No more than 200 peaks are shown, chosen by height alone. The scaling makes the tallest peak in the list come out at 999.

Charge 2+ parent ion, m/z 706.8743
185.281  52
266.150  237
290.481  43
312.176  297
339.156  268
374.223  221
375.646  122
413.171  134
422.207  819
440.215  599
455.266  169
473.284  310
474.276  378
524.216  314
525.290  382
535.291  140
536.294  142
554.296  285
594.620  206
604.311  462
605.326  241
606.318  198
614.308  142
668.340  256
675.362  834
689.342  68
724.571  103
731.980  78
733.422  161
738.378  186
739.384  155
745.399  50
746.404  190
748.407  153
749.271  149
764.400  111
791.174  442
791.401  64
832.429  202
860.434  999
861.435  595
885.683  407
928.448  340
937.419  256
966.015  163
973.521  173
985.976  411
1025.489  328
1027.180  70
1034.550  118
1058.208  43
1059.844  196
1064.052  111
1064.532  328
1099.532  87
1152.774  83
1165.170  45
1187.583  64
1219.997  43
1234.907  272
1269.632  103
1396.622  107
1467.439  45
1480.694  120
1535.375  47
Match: (pyro)-QVQTLNAAMVAAGR (highly likely, 90%)
Modifications: cyclisation to pyroglutamate on the N-terminus
Error: +7.0 ppm
Bonds covered: 6 of 13
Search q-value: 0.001
From protein: Beta-xylanase (CHGG_10969, Q2GM35)
Species: Chaetomium globosum
Measured neutral mass: 1411.734 Da
Residues whose order the peaks leave open: Q1-T4, V10-R14
Fragment matches: 860.43 y9, 675.36 y7, 422.21 b4-18, 440.22 b4, 861.44 y9 iso1, 604.31 y6, 473.28 y5, 746.40 y8, 738.38 b7, 973.52 y10, 739.38 b7 iso1, 535.29 b5-18, 791.40 b8-18

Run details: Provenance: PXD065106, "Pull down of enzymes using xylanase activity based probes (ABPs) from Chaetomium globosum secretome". The sample material stems from Chaetomium globosum. Experimental condition: material: secretome; medium: Mandels medium with 10 g/L arabinoxylan; extract: streptavidin bead pull-down, tryptic digest. Proteins were subjected to digestion with trypsin. What were the spectra measured on? timsTOF HT.